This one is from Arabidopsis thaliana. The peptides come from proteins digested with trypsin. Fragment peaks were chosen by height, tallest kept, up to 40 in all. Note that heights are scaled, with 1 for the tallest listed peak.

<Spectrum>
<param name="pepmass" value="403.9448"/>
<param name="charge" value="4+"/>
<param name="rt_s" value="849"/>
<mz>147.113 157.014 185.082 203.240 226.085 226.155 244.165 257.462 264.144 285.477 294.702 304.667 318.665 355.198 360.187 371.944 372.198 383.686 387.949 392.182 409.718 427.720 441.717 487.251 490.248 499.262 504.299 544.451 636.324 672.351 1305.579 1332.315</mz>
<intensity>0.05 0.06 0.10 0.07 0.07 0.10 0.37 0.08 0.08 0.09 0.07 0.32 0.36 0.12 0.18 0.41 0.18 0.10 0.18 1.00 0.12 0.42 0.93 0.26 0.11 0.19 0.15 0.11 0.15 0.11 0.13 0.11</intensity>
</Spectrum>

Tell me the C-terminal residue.
That is lysine (K).

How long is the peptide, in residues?
It has 14 residues.

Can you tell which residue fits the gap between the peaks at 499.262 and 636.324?
Gap: 137.062 | Match: histidine (H) | Residue mass: 137.059

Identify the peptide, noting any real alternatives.
1. VRDAGHM[+15.9949]VPM[+15.9949]DQPK	99%

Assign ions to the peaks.
| m/z | ion |
|---|---|
| 147.113 | y1 |
| 226.155 | y2-H2O |
| 244.165 | y2 |
| 318.665 | b6^2 |
| 355.198 | y3-NH3 |
| 392.182 | b7^2 |
| 441.717 | b8^2 |
| 487.251 | y4 |
| 499.262 | b5 |
| 636.324 | b6 |

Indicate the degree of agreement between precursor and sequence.
The m/z calculates to 403.9447, so the error is +0.2 ppm.

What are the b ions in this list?
b5, b6, b7 and b8.

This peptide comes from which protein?
Serine carboxypeptidase-like 49 (SCPL49, P32826), residues 469 to 482; it is shared, with other genes numbering 1.

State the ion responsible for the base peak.
m/z 392.182: b7^2, the first 7 residues (VRDAGHM), charge 2+.